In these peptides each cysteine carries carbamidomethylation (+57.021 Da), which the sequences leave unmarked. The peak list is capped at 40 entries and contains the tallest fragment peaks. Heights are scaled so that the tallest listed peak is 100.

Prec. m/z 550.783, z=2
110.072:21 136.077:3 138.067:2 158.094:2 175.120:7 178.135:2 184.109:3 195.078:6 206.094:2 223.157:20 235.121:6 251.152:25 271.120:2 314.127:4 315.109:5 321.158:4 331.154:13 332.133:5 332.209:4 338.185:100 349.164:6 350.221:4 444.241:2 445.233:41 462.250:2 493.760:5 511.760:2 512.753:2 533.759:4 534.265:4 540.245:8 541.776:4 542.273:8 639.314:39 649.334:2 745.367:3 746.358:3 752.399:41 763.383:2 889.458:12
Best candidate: NPHLVSDYR - confident, 99%
PTMs: none | Elemental formula: C48H73N15O15 | Backbone bonds with an ion: 7 of 8 | Species: Homo sapiens
Identified fragments:
- y1, 175.120
- y2, 338.185
- y4, 540.245
- y5, 639.314
- y6, 752.399
- y7, 889.458
- y7(2+), 445.233
- y8(2+), 493.760
- b3, 349.164
- b4, 462.250
- b7, 763.383
- y1-17, 158.094
- y2-17, 321.158
- b2-17, 195.078
- b3-18, 331.154
- b4-18, 444.241
- b7-18, 745.367
- b7-17, 746.358
- a2, 184.109
- precursor-18(2+), 541.776
- precursor-17(2+), 542.273
- HL-28 internal, 223.157
- PH internal, 235.121
- HL internal, 251.152
- HLV internal, 350.221
- PHLVSD internal, 649.334
- immonium H, 110.072
- immonium Y, 136.077

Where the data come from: The sample was obtained from Homo sapiens. The protease here was trypsin. Fragmentation | HCD.